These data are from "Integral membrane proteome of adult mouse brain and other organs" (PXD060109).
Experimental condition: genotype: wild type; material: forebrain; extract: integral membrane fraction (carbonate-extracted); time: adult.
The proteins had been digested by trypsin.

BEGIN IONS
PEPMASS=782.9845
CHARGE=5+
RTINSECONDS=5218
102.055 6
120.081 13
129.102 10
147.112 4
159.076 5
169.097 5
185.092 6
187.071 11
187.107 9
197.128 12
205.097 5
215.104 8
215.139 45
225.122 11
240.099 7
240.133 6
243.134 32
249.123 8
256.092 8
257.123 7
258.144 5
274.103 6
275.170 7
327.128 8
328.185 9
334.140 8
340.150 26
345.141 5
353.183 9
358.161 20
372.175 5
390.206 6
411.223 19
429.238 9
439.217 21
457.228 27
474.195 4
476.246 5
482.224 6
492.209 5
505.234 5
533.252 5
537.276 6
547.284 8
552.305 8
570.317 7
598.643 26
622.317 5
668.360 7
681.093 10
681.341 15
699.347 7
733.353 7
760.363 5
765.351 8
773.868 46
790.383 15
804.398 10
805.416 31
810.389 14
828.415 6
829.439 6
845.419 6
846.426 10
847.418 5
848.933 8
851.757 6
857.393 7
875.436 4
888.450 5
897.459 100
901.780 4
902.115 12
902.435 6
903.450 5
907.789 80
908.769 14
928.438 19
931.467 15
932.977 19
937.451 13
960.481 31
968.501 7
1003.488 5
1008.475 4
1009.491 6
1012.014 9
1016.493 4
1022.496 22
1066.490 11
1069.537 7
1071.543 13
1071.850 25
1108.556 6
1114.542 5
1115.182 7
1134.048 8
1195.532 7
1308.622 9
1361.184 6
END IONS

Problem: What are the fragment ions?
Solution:
147.112 → y1
275.170 → y2
533.252 → y4
829.439 → y7
805.416 → y15++
537.276 → y15+++
848.933 → y16++
897.459 → y17++
598.643 → y17+++
932.977 → y18++
622.317 → y18+++
968.501 → y19++
1012.014 → y20++
1069.537 → y21++
1134.048 → y22++
851.757 → y25+++
875.436 → y26+++
1361.184 → y27++
907.789 → y27+++
931.467 → y28+++
960.481 → y29+++
1003.488 → y30+++
1022.496 → y31+++
1114.542 → y33+++
243.134 → b2
358.161 → b3
457.228 → b4
570.317 → b5
699.347 → b6
846.426 → b7
903.450 → b8
129.102 → y1-H2O
258.144 → y2-NH3
888.450 → y17-H2O++
225.122 → b2-H2O
340.150 → b3-H2O
439.217 → b4-H2O
552.305 → b5-H2O
681.341 → b6-H2O
828.415 → b7-H2O
102.055 → a1
215.139 → a2
159.076 → internal-SA
169.097 → internal-AP
185.092 → internal-PS
187.071 → internal-GE
187.107 → internal-DV-CO
205.097 → internal-FG
215.104 → internal-DV
240.133 → internal-APA
256.092 → internal-GES-H2O
274.103 → internal-GES
328.185 → internal-IDV
334.140 → internal-EFG
345.141 → internal-GESA
353.183 → internal-APSP
120.081 → immonium F

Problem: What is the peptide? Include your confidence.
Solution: EIDVLEFGESAPAASKEN(+0.98)SAAPSPGRPQSASPAKEEQK (confident)

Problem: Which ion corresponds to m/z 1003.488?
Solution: Assignment for m/z 1003.488: y30+++, i.e. the last 30 residues (ESAPAASKENSAAPSPGRPQSASPAKEEQK), charge 3+.

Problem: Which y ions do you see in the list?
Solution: y1, y2, y4, y7, y15, y16, y17, y18, y19, y20, y21, y22, y25, y26, y27, y28, y29, y30, y31 and y33.

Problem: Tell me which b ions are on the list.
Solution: b2, b3, b4, b5, b6, b7 and b8.

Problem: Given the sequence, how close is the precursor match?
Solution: Error in ppm: -0.2 (calculated m/z 782.9846).